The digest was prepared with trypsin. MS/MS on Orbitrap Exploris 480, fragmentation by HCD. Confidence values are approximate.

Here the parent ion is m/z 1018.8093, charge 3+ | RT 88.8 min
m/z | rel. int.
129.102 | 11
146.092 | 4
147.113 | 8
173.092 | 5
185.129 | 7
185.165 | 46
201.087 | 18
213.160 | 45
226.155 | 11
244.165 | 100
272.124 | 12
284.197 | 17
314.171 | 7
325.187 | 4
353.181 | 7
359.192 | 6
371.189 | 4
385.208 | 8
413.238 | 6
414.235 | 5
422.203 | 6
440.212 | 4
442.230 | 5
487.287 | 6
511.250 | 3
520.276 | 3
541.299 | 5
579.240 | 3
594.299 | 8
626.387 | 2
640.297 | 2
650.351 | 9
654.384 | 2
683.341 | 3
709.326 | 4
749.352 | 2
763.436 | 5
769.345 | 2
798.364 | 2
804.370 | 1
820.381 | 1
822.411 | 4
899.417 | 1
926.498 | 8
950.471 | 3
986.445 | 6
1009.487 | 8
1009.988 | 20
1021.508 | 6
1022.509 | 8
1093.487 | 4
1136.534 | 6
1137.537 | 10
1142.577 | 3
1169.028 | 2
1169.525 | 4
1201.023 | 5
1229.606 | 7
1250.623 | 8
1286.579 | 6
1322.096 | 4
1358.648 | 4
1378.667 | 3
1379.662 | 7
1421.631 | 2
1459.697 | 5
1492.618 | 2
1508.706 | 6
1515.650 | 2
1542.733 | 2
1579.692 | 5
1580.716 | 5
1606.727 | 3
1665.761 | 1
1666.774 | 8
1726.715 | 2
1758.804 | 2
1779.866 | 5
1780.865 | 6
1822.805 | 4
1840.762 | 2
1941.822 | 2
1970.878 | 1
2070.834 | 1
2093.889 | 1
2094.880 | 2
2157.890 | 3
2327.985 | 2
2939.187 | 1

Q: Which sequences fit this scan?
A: VLAEAGLSETNFSEM(+15.99)TESTDYLYKDPK
Certainty: 0.99

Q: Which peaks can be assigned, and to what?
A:
y2	244.165
a2	185.165
b2	213.160
internal-AE	201.087
b3	284.197
internal-AEA	272.124
y1-H2O	129.102
y2-H2O	226.155
y5	650.351
y1	147.113
y7	926.498
internal-LAEA	385.208
y10	1229.606
internal-LAE	314.171
internal-LA	185.129
y4	487.287
y3	359.192
b4	413.238
y20^2	1201.023
b6	541.299
y12	1459.697
internal-AE-CO	173.092
y6	763.436
y15	1822.805
y11	1358.648
y20-CH4SO^2+i	1169.525
y9	1142.577
y13	1606.727
internal-LYKD	520.276
y13-CH4SO	1542.733
y15-CH4SO	1758.804
y20-CH4SO^2	1169.028
b7	654.384
y25^2	1421.631
a7	626.387